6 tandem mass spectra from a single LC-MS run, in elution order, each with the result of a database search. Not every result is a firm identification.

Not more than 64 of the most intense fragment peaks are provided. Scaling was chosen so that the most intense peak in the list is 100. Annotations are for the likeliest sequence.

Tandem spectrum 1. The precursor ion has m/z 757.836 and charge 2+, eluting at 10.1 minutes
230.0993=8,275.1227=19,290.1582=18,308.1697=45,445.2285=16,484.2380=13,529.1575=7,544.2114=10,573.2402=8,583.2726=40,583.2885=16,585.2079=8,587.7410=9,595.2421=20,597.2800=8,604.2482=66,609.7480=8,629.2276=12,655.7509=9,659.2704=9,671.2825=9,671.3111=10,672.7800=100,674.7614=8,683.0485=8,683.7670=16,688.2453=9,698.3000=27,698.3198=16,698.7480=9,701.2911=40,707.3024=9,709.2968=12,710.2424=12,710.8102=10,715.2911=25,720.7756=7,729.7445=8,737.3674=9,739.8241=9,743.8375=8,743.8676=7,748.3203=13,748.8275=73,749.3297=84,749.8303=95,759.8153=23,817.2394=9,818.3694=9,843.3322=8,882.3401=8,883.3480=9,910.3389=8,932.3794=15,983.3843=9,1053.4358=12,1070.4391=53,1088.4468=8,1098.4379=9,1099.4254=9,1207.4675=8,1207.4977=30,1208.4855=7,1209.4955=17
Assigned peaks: 583.29 = y5, 698.32 = y6 +D, 1070.44 = y10, 1207.50 = y11 +H, 604.25 = y11++, 672.78 = y12++ +H, 701.29 = y13++ +G, 308.17 = b3 +IGH, 445.23 = b4 +H, 932.38 = b9, 883.35 = y8-NH3, 595.24 = y11-H2O++, 290.16 = b3-H2O, 597.28 = b6-H2O, 1088.45 = b11-H2O, 748.83 = precursor-H2O++, 749.33 = precursor-NH3++, 275.12 = int HH, 749.83 = precursor-NH3++ M+1
Suggested sequence: IGHHS[Dehydrated]TSDDSSAYR (0.20); else IGHHST[Dehydrated]SDDSSAYR (0.10); else IGHHSTS[Dehydrated]DDSSAYR (0.05)
Precursor neutral mass: 1513.657 Da

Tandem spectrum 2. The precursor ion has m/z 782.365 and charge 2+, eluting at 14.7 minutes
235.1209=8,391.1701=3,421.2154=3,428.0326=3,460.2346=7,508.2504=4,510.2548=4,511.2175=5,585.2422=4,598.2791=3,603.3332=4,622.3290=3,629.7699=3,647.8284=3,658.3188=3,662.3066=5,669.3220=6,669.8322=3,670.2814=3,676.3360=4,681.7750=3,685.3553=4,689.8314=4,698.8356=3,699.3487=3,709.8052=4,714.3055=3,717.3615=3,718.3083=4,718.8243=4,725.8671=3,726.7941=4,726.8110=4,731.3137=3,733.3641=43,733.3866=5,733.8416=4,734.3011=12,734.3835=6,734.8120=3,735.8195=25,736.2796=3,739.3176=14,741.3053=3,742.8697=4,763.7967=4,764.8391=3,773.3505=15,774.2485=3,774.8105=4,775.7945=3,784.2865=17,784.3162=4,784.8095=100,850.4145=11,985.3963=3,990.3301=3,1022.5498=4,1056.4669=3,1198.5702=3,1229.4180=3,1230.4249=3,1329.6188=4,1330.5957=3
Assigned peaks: nothing assigned
Suggested sequence: unassigned
Precursor neutral mass: 1562.715 Da

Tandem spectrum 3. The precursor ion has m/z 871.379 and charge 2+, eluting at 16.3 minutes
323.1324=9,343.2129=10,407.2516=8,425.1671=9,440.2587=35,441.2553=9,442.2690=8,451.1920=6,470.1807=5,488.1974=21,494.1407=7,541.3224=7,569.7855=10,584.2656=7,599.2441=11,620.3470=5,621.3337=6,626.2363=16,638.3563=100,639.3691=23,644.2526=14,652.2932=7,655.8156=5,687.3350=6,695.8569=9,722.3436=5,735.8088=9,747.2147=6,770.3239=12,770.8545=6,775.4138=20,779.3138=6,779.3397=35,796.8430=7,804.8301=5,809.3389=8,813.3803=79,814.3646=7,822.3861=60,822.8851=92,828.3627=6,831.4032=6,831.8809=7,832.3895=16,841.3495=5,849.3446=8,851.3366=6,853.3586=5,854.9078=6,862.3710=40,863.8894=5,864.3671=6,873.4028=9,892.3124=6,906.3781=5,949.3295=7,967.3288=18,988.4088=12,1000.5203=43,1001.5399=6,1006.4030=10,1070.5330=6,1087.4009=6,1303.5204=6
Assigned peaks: 343.21 = y3 +PAR, 440.26 = y4 +P, 638.36 = y6 +PT, 775.41 = y7 +H, 1000.52 = y9 +PQ, 584.27 = y10++ +S[Phospho], 735.81 = y13++ +SES, 779.34 = y14++ +S, 488.20 = b5, 967.33 = b9, 620.35 = y6-H2O, 621.33 = y6-NH3, 770.32 = y14-H2O++, 470.18 = b5-H2O, 644.25 = b7-H3PO4, 949.33 = b9-H2O, 1006.40 = b10-H3PO4, 822.39 = precursor-H3PO4++, 862.37 = precursor-H2O++, 822.89 = precursor-H3PO4++ M+1
Suggested sequence: SPSSESS[Phospho]PQHPTPPAR (0.95)
Modifications: phosphorylation on S7
Chemical formula: C69H109N22O29P
Intensity explained: 57%
Cleavages seen: 9 of 15
From protein: Dual specificity mitogen-activated protein kinase kinase 7 (MAP2K7, O14733)
Precursor neutral mass: 1740.743 Da

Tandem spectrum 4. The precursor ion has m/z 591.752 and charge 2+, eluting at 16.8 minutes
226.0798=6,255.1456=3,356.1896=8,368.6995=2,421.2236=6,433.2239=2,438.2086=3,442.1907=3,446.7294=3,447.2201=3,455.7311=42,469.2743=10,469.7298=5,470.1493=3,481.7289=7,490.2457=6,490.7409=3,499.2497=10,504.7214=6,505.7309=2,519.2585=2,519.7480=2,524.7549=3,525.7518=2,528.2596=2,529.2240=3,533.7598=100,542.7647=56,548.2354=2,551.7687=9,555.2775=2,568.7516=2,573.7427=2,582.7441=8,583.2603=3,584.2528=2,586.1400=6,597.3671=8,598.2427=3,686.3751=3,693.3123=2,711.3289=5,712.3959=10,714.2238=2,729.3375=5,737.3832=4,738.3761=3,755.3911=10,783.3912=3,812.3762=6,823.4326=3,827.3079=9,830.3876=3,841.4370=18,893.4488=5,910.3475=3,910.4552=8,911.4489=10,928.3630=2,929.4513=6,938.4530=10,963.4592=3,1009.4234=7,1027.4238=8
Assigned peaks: 255.15 = y2 +VH, 356.19 = y3 +T, 469.27 = y4 +I, 597.37 = y5 +K, 712.40 = y6 +D, 841.44 = y7 +E, 421.22 = y7++, 504.72 = y8++ +S[Phospho], 548.24 = y9++ +S, 586.14 = b5, 714.22 = b6 +K, 827.31 = b7 +I, 928.36 = b8 +T, 1027.42 = b9 +V, 823.43 = y7-H2O, 910.46 = y8-H3PO4, 455.73 = y8-H3PO4++, 499.25 = y9-H3PO4++, 729.34 = b7-H3PO4, 830.39 = b8-H3PO4, 910.35 = b8-H2O, 929.45 = b9-H3PO4, 1009.42 = b9-H2O, 542.76 = precursor-H3PO4++, 582.74 = precursor-H2O++
Suggested sequence: SSS[Phospho]EDKITVH (0.99)
Modifications: phosphorylation on S3
Chemical formula: C45H76N13O22P
Intensity explained: 50%
Cleavages seen: 9 of 9
From protein: Adrenodoxin, mitochondrial (FDX1, P10109)
Precursor neutral mass: 1181.489 Da
Specificity: one end was not made by the enzyme

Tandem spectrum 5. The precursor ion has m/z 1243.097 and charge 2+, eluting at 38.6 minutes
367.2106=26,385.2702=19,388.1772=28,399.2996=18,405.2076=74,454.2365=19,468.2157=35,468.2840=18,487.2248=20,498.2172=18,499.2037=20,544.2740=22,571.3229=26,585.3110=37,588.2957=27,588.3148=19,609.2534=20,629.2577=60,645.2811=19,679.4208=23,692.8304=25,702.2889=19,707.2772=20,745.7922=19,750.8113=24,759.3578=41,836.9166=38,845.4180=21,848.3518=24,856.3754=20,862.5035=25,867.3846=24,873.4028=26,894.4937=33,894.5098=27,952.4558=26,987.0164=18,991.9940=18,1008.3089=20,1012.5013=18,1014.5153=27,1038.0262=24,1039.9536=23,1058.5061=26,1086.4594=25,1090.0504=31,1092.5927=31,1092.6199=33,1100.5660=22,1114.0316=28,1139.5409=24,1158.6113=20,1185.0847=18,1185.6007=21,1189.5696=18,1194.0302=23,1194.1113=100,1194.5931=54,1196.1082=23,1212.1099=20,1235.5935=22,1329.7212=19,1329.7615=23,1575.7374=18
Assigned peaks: 894.51 = y9, 1092.59 = y11 +PT, 388.18 = b4, 645.28 = b6 +QE, 873.40 = b8 +LD, 1058.51 = b10 +GK, 468.22 = y5-H2O, 1329.72 = y14-H3PO4, 856.38 = b8-NH3, 845.42 = b17-H3PO4++, 991.99 = b19-NH3++, 987.02 = b20-H3PO4++, 1139.54 = b22-NH3++, 1189.57 = b23-H2O++, 1194.11 = precursor-H3PO4++
Suggested sequence: STAQQELDGKPAS[Phospho]PTPVIVASHTA (0.75)
Precursor neutral mass: 2484.179 Da

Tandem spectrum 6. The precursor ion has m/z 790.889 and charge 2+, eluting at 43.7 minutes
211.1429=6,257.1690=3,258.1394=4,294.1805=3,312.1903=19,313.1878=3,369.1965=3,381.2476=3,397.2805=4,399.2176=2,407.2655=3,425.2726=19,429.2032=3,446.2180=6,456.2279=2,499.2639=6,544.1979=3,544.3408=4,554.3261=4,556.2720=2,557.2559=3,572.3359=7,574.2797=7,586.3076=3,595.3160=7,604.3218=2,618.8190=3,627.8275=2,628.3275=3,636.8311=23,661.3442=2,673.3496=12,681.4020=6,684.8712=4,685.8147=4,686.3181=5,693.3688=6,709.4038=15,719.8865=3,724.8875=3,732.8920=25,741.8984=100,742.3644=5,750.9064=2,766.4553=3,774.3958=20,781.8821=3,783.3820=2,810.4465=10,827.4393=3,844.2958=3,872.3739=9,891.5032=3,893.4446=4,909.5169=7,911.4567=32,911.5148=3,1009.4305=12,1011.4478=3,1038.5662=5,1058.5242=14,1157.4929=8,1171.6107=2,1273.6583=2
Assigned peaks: 544.20 = y4, 872.37 = y7 +TVQ, 1009.43 = y8 +H, 685.81 = y11++ +TLF, 742.36 = y12++ +L, 211.14 = b2 +PL, 312.19 = b3 +T, 425.27 = b4 +L, 572.34 = b5 +F, 709.40 = b6 +H, 810.45 = b7 +T, 909.52 = b8 +V, 258.14 = y2-H2O, 446.22 = y4-H3PO4, 574.28 = y5-H3PO4, 673.35 = y6-H3PO4, 774.40 = y7-H3PO4, 911.46 = y8-H3PO4, 456.23 = y8-H3PO4++, 1058.52 = y9-H3PO4, 1171.61 = y10-H3PO4, 586.31 = y10-H3PO4++, 636.83 = y11-H3PO4++, 693.37 = y12-H3PO4++, 294.18 = b3-H2O, 407.27 = b4-H2O, 554.33 = b5-H2O, 891.50 = b8-H2O, 604.32 = b11-H3PO4++, 397.28 = a4, 681.40 = a6, 741.90 = precursor-H3PO4++, 781.88 = precursor-H2O++, 499.26 = int TLFH, 686.32 = y11++ M+1
Suggested sequence: PLTLFHTVQS[Phospho]TEK (0.75); else PLTLFHTVQST[Phospho]EK (0.25)
From protein: Rho GTPase-activating protein 26 (ARHGAP26, Q9UNA1)
Precursor neutral mass: 1579.763 Da

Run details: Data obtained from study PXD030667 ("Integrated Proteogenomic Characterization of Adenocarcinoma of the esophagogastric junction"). The sample was taken from Homo sapiens. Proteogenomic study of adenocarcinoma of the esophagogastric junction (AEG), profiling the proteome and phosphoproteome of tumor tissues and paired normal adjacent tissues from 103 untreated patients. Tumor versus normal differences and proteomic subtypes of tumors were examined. Proteolysis: trypsin. Spectrometer: autoflex.